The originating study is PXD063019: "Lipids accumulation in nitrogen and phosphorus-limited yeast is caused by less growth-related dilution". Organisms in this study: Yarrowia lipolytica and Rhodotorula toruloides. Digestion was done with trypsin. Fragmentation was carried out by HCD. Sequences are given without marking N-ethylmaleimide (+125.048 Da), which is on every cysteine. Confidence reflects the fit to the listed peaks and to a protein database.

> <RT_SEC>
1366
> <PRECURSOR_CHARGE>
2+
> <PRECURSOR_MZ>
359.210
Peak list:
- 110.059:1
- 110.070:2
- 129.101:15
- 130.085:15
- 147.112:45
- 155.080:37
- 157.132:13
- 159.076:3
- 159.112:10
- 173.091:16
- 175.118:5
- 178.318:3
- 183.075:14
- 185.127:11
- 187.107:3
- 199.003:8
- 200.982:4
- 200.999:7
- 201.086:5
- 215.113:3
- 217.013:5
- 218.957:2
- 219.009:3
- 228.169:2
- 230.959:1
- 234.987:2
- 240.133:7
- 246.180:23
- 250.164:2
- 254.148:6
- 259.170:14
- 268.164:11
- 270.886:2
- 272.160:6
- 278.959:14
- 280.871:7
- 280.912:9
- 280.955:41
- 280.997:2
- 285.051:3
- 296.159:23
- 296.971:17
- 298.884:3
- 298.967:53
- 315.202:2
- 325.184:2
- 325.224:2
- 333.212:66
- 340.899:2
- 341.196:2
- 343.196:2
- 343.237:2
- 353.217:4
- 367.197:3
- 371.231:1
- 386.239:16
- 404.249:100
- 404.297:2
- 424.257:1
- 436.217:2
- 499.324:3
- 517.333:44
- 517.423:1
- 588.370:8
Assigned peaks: y1 +K (147.112); y2 +V (246.180); y3 +S (333.212); y4 +A (404.249); y5 +L (517.333); y5(2+) (259.170); y6 +A (588.370); b2 +EA (201.086); y1-18 (129.101); y1-17 (130.085); y2-18 (228.169); y3-18 (315.202); y4-18 (386.239); y5-18 (499.324); y5-18(2+) (250.164); b2-18 (183.075); b3-18 (296.159); b4-18 (367.197); a2 (173.091); AL-28 internal (157.132); AS internal (159.076); SV-28 internal (159.112); AL internal (185.127); SV internal (187.107); LAS-18 internal (254.148); LAS internal (272.160); ALAS internal (343.196)
ID: EALASVK - 0.99
Mods: none | Molecular formula: C31H56N8O11 | Share of listed intensity explained: 63% | Cleavages seen: 6 of 6 | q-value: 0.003